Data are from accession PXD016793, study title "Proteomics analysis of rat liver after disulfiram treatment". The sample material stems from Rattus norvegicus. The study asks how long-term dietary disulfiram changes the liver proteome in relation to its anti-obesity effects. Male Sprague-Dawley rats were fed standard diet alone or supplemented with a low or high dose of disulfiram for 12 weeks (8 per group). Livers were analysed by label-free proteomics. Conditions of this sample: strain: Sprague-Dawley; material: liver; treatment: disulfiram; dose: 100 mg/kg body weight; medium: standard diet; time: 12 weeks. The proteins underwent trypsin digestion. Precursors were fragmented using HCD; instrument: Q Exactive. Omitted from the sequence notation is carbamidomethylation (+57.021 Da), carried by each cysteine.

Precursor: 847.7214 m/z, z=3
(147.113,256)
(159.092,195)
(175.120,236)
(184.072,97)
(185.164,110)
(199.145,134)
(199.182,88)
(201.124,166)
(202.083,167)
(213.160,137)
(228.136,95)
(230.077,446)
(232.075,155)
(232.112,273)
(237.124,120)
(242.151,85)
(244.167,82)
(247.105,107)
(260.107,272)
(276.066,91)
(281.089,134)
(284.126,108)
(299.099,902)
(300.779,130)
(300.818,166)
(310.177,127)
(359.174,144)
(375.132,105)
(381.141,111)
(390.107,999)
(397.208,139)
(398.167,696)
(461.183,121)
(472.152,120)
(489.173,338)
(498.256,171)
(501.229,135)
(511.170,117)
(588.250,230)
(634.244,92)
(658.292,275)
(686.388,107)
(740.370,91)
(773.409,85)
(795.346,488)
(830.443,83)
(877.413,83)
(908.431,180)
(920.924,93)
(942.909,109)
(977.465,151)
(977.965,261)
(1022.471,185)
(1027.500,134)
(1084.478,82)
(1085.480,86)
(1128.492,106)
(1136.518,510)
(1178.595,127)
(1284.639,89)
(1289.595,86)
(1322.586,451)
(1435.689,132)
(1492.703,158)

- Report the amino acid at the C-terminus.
  The residue is lysine (K).

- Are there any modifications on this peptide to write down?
  No modifications to list.

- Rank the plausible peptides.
  NDCVVLSSSSGLWNNIHCTSYK
Conf.: 0.99

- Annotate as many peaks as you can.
  147.11: y1; 159.09: immonium W; 185.16: internal VL-CO; 199.15: internal VV; 201.12: internal LS; 202.08: a2; 213.16: internal VL; 228.14: internal NI; 230.08: b2; 232.11: internal CV-CO; 260.11: internal CV; 276.07: internal DC; 310.18: y2; 359.17: internal CVV; 375.13: internal DCV; 390.11: b3; 397.21: y3; 461.18: a4; 472.15: b4-NH3; 489.17: b4; 498.26: y4; 588.25: b5; 658.29: y5; 795.35: y6; 877.41: y15 2+; 908.43: y7; 920.92: y16 2+; 977.47: y17 2+; 977.97: y17 2+ isotope; 1022.47: y8; 1136.52: y9; 1322.59: y10; 1435.69: y11; 1492.70: y12

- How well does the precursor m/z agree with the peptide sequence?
  Since the calculated m/z is 847.7214, the error works out to 0.0 ppm.

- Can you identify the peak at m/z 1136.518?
  That's y9 at m/z 1136.518, in other words the last 9 residues (NNIHCTSYK), charge 1+.

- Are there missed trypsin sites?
  Count: 0.